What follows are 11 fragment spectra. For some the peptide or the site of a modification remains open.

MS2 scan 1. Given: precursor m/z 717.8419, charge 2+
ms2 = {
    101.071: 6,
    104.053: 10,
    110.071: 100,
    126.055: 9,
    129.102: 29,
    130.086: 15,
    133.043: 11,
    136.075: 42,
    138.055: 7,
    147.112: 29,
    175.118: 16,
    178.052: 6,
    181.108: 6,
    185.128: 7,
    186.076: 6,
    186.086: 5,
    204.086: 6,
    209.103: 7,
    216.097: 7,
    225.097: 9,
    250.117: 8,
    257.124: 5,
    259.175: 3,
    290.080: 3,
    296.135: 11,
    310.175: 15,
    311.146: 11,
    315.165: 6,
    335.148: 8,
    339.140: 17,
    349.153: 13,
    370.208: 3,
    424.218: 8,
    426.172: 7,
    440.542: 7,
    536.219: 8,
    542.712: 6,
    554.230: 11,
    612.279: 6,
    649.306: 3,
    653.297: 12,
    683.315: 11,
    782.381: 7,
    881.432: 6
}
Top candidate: [Carbamyl]-SAHSQVVAGMNYK
Probability correct: 0.85
Other contenders: anything else (0.15)
Precursor error: -2.0 ppm; Bonds covered: 9 of 12; Stretches of unproven order: S1-H3, G9-M10
Ion assignments:
147.112 y1
310.175 y2
424.218 y3
612.279 y5
683.315 y6
782.381 y7
339.140 b3
426.172 b4
554.230 b5
653.297 b6
129.102 y1-H2O
130.086 y1-NH3
536.219 b5-H2O
311.146 a3
181.108 int AH-CO
209.103 int AH
216.097 int SQ
225.097 int HS
296.135 int AHS
315.165 int SQV
101.071 Q immonium
104.053 M immonium
110.071 H immonium
136.075 Y immonium

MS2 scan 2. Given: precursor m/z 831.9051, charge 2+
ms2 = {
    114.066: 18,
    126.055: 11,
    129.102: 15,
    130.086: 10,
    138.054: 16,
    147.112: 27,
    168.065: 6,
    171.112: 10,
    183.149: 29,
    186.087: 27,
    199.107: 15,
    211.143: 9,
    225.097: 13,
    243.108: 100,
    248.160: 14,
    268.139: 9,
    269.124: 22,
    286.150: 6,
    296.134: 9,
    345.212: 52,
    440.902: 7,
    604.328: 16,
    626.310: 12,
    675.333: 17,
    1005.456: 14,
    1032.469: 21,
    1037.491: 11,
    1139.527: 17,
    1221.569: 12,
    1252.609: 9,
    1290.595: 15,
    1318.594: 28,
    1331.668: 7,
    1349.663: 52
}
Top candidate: ANGAPISQGVDTANPTK with a sodium ion in place of a proton (+21.982 Da) (unlocalised)
Probability correct: 0.90
Other contenders: none found
Ion assignments:
147.112 y1
248.160 y2
345.212 y3
1139.527 y11
1252.609 y12
1349.663 y13
675.333 y13 2+
186.087 b2
243.108 b3
1032.469 b11
1318.594 b14
129.102 y1-H2O
130.086 y1-NH3
225.097 b3-H2O
296.134 b4-H2O
1290.595 a14
171.112 int PT-CO
183.149 int PI-CO
199.107 int PT
211.143 int PI

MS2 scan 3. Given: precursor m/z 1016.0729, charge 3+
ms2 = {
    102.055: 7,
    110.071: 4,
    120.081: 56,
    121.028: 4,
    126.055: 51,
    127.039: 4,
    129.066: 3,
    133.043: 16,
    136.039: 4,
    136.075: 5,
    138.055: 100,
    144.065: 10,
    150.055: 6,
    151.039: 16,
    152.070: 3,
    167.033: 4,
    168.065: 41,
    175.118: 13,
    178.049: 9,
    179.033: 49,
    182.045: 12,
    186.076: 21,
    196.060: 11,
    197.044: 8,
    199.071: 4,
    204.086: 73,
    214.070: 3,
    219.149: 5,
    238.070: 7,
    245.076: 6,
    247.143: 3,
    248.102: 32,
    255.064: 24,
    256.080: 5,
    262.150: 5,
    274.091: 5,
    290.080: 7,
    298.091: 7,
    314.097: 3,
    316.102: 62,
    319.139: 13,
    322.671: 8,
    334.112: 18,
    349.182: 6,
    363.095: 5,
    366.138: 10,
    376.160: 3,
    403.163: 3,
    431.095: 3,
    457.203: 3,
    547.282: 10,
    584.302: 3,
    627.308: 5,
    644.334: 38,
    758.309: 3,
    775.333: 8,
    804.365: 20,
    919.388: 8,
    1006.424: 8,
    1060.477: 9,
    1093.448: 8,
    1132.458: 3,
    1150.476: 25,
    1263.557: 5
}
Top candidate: [Carbamyl]-GFAGDGNLC[Carbamidomethyl]SDIDEC[Carbamidomethyl]ELGSSDC[Carbamidomethyl]PPTSSR
Probability correct: 0.85
Other contenders: anything else (0.15)
Precursor error: -1.8 ppm; Bonds covered: 15 of 27; Stretches of unproven order: G1-F2, D5-L8, C9-E16, P24-T25
Ion assignments:
175.118 y1
262.150 y2
349.182 y3
547.282 y5
644.334 y6
322.671 y6 2+
804.365 y7
919.388 y8
1006.424 y9
1093.448 y10
1150.476 y11
1263.557 y12
248.102 b2
319.139 b3
376.160 b4
775.333 b8
627.308 y6-NH3
1132.458 y11-H2O
758.309 b8-NH3
363.095 int C[Carbamidomethyl]SD
403.163 int C[Carbamidomethyl]EL
102.055 E immonium
120.081 F immonium
133.043 C(cam) immonium

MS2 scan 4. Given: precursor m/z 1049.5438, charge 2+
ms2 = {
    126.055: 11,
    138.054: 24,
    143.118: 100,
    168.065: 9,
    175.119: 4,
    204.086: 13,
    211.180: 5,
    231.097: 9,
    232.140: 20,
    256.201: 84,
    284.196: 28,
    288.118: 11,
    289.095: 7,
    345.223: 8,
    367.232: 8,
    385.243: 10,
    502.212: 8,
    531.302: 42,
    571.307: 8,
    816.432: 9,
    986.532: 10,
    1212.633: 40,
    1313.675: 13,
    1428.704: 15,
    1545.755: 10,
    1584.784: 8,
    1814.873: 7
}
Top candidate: [Carbamidomethyl]-LITEGVDTPEGLAVDWIGR
Probability correct: 0.65
Other contenders: anything else (0.35)
Ion assignments:
175.119 y1
232.140 y2
345.223 y3
531.302 y4
816.432 y7
986.532 y9
1212.633 y11
1313.675 y12
1428.704 y13
1584.784 y15
1814.873 y17
284.196 b2
385.243 b3
571.307 b5
367.232 b3-H2O
143.118 a1
256.201 a2
231.097 int TE
288.118 int TEG

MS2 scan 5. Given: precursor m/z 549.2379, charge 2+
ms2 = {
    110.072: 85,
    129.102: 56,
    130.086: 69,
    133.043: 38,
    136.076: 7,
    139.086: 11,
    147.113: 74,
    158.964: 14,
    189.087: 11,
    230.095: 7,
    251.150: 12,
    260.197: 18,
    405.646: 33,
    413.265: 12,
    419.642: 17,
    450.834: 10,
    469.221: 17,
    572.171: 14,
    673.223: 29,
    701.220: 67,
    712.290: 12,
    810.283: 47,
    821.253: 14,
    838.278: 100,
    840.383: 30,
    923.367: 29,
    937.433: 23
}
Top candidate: C[Carbamidomethyl]PYEEHIK plus a sodium ion in place of a proton (+21.982 Da), site not determined
Probability correct: 0.90
Other contenders: none found
Ion assignments:
147.113 y1
260.197 y2
840.383 y6
937.433 y7
469.221 y7 2+
701.220 b5
838.278 b6
419.642 b6 2+
129.102 y1-H2O
130.086 y1-NH3
133.043 a1
230.095 a2
673.223 a5
810.283 a6
251.150 int HI
110.072 H immonium
136.076 Y immonium

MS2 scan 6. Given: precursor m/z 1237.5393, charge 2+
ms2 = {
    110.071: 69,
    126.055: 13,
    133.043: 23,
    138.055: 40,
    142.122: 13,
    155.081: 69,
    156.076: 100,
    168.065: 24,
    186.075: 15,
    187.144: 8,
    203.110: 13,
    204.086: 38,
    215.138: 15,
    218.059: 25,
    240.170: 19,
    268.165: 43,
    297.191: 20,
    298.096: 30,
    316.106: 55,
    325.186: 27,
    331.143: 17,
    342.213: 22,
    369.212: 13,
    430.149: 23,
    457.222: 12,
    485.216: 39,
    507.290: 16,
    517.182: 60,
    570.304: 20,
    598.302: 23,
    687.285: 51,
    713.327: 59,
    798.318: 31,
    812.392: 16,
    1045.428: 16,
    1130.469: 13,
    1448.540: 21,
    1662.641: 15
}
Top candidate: LTPGLGC[Carbamidomethyl]IDVNEC[Carbamidomethyl]TEQGLSNC[Carbamidomethyl]H
Probability correct: 0.90
Other contenders: none found
Precursor error: -1.3 ppm; Bonds covered: 10 of 21; Stretches of unproven order: L1-T2, P3-G4, L5-I8, D9-V10, N11-C13, T14-Q16, G17-L18
Ion assignments:
156.076 y1
316.106 y2
430.149 y3
517.182 y4
687.285 y6
1045.428 y9
1448.540 y12
1662.641 y14
1130.469 y20 2+
215.138 b2
369.212 b4
298.096 y2-H2O
798.318 y7-NH3
187.144 a2
155.081 int PG
218.059 int GC[Carbamidomethyl]
268.165 int PGL
325.186 int PGLG
331.143 int LGC[Carbamidomethyl]
485.216 int PGLGC[Carbamidomethyl]
598.302 int PGLGC[Carbamidomethyl]I
110.071 H immonium
133.043 C(cam) immonium

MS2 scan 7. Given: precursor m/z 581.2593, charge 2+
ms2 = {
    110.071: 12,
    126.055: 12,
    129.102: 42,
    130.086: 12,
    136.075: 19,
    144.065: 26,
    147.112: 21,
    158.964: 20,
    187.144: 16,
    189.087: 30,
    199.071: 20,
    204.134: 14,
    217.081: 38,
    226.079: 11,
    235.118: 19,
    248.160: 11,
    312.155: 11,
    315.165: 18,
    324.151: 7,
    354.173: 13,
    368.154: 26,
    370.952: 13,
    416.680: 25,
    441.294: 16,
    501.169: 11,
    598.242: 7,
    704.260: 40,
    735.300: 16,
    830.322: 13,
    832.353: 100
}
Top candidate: DTLPHEDQGK, carrying a sodium ion in place of a proton (+21.982 Da) at an undetermined site
Probability correct: 0.90
Other contenders: none found
Ion assignments:
147.112 y1
204.134 y2
598.242 y5
735.300 y6
368.154 y6 2+
832.353 y7
416.680 y7 2+
217.081 b2
830.322 b7
129.102 y1-H2O
130.086 y1-NH3
315.165 y3-NH3
199.071 b2-H2O
312.155 b3-H2O
189.087 a2
235.118 int PH
501.169 int PHE[Cation:Na]D
110.071 H immonium

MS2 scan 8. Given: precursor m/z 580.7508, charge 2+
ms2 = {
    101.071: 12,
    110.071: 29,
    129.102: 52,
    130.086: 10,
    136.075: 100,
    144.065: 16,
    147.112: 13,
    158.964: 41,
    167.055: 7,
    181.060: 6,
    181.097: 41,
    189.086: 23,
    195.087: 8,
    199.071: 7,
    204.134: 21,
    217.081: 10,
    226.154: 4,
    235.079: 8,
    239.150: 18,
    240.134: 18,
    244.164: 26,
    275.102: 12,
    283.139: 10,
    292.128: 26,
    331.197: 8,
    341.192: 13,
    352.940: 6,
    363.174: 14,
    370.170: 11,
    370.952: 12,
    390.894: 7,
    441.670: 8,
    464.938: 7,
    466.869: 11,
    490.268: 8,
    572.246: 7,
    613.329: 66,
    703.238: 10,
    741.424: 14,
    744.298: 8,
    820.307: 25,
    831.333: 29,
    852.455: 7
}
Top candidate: DTLSHEDHGK with a sodium ion in place of a proton (+21.982 Da) (unlocalised)
Probability correct: 0.90
Other contenders: none found
Ion assignments:
147.112 y1
204.134 y2
341.192 y3
744.298 y6
831.333 y7
217.081 b2
820.307 b7
129.102 y1-H2O
130.086 y1-NH3
199.071 b2-H2O
189.086 a2
110.071 H immonium

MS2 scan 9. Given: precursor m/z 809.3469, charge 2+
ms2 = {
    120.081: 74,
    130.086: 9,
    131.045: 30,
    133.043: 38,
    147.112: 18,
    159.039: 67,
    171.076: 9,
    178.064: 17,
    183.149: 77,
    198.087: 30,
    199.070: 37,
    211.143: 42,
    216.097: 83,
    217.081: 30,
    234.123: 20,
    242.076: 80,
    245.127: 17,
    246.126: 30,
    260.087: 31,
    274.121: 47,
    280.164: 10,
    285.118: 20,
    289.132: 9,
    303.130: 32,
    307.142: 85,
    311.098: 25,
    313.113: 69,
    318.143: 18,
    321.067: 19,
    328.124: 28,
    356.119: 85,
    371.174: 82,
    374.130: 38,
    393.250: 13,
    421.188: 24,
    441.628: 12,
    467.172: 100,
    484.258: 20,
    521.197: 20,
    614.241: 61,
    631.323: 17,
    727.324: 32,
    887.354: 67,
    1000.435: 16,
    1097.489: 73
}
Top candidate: [Carbamyl]-DTNFPIC[Carbamidomethyl]LFC[Carbamidomethyl]C[Carbamidomethyl]K
Probability correct: 0.90
Other contenders: none found
Precursor error: +0.4 ppm; Bonds covered: 11 of 11; Stretches of unproven order: none
Ion assignments:
147.112 y1
307.142 y2
467.172 y3
614.241 y4
727.324 y5
887.354 y6
1000.435 y7
1097.489 y8
159.039 b1
260.087 b2
374.130 b3
521.197 b4
130.086 y1-NH3
289.132 y2-H2O
242.076 b2-H2O
356.119 b3-H2O
131.045 a1
183.149 int PI-CO
198.087 int TN-H2O
211.143 int PI
216.097 int TN
245.127 int FP
246.126 int IC[Carbamidomethyl]-CO
274.121 int IC[Carbamidomethyl]
321.067 int C[Carbamidomethyl]C[Carbamidomethyl]
371.174 int PIC[Carbamidomethyl]
421.188 int C[Carbamidomethyl]LF
484.258 int PIC[Carbamidomethyl]L
631.323 int PIC[Carbamidomethyl]LF
120.081 F immonium
133.043 C(cam) immonium

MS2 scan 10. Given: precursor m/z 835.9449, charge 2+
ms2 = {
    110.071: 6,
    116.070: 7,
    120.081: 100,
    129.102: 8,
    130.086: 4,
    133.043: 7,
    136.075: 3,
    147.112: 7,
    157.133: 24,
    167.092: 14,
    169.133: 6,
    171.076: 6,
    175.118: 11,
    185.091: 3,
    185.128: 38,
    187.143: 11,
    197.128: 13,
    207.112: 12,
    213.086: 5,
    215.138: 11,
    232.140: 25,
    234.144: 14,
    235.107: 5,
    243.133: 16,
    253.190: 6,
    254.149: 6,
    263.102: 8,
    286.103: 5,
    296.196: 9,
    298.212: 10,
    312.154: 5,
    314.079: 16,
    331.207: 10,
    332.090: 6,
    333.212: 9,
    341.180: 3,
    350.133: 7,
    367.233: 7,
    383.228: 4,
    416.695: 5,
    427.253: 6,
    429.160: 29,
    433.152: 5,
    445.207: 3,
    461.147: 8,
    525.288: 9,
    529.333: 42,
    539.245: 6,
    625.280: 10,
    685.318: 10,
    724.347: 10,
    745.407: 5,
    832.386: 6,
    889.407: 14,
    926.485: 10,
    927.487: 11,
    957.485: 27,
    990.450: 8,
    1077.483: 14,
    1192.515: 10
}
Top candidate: ALLESSLPDTDPVVSK
Probability correct: 0.99
Other contenders: none found
Precursor error: -1.3 ppm; Bonds covered: 9 of 15; Stretches of unproven order: A1-L2, S5-L7, P8-D9, T10-D11, P12-V13
Ion assignments:
147.112 y1
234.144 y2
333.212 y3
529.333 y5
745.407 y7
957.485 y9
185.128 b2
298.212 b3
427.253 b4
926.485 b9
129.102 y1-H2O
130.086 y1-NH3
157.133 a2
296.196 int PVV
312.154 int DPV
383.228 int PVVS
429.160 int PDTD
625.280 int PDTDPV
927.487 b9 iso1

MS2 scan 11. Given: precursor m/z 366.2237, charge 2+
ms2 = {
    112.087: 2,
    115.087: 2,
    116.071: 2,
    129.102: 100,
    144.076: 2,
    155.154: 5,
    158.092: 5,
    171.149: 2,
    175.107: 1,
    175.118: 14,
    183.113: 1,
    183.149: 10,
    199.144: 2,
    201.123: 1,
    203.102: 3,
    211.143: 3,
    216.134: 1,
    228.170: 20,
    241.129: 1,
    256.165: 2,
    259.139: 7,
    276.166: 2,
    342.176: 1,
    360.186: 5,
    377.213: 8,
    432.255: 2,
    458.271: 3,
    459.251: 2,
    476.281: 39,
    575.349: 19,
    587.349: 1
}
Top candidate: VTVLGSR
Probability correct: 0.45
Other contenders: anything else (0.55)
Ion assignments:
175.118 y1
432.255 y4
201.123 b2
158.092 y1-NH3
183.113 b2-H2O
112.087 R-NH3 immonium

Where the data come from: The origin of the sample is Rattus norvegicus. Proteolysis: trypsin.